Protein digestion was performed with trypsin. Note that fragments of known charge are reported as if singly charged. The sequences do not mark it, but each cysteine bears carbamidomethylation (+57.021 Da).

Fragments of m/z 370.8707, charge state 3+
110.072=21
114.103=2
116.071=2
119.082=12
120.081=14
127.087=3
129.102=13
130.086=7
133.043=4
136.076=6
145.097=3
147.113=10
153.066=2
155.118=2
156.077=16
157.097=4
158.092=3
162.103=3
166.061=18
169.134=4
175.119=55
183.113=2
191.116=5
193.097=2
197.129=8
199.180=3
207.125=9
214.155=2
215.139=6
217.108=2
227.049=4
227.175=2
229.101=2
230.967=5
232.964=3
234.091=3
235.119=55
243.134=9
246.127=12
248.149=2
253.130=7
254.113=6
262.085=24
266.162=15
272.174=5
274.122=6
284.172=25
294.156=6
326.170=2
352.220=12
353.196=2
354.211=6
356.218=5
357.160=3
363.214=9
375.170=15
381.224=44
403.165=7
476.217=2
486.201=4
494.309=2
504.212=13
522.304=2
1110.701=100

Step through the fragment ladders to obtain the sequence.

For the precursor at m/z 370.8707 in charge state 3+, the neutral mass is 1109.590 Da.

Start at 19.018 (water plus a proton) and follow the y series from the C-terminus:
y1 147.113: +128.095 = K
y2 284.172: +137.059 = H
y3 381.224: +97.052 = P
y4 494.309: +113.085 = L/I
From the end of the y ladder to the whole peptide (MH+): 616.29 = unidentified residues

The b-ion series, read from the N-terminus, with a start of 1.007 (one proton):
b2 262.085: +261.078 = possibly C(+57.02) + T, or M(+15.99) + N (order not shown)
b3 375.170: +113.085 = L/I
b4 504.212: +129.042 = E

From b 504.212, y 494.309 and the neutral mass: 113.08 = L/I

Putting the steps together: [261.078 Da]LELLPHK. This is not a full sequence. I and L are not distinguished.

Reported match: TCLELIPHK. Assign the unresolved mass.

261.078 = TC(cam) (calculated 261.078)
Calculated mass 1109.590 Da; observed 1109.590 Da.

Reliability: near certain
Ion assignments:
  147.113 y(1)
  284.172 y(2)
  381.224 y(3)
  191.116 y(3)++
  494.309 y(4)
  262.085 b(2)
  375.170 b(3)
  504.212 b(4)
  129.102 y(1)-H2O
  130.086 y(1)-NH3
  266.162 y(2)-H2O
  363.214 y(3)-H2O
  357.160 b(3)-H2O
  486.201 b(4)-H2O
  234.091 a(2)
  476.217 a(4)
  356.218 internal LEL
  403.165 internal CLE
  110.072 immonium H
  133.043 immonium C(cam)